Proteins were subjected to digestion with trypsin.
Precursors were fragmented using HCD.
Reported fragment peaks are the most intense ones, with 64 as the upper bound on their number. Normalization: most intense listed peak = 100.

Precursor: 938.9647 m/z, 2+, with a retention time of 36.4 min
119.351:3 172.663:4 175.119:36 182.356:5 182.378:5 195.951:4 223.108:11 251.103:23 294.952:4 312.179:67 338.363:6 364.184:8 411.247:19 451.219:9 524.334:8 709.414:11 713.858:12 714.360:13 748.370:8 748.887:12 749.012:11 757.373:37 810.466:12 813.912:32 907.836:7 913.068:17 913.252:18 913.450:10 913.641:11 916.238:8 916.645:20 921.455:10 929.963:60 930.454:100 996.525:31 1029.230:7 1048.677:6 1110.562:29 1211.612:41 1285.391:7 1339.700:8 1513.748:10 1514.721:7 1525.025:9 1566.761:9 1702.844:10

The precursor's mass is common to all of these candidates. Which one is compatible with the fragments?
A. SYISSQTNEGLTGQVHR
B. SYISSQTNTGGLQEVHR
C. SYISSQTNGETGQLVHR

SYISSQTNGETGQLVHR, listed as C. b and y ions matched to peaks: 14 for A, 13 for B and 16 for C.

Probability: 99%
Fragment matches:
175.12	y1+
223.11	a2+
251.10	b2+
312.18	y2+
364.18	b3+
411.25	y3+
451.22	b4+
524.33	y4+
709.41	y6+
713.86	y13++
714.36	y13++ 13C
748.37	y14-H2O++
757.37	y14++
810.47	y7+
813.91	y15++
929.96	precursor-H2O++
930.45	precursor-NH3++
996.53	y9+
1110.56	y10+
1211.61	y11+
1513.75	y14+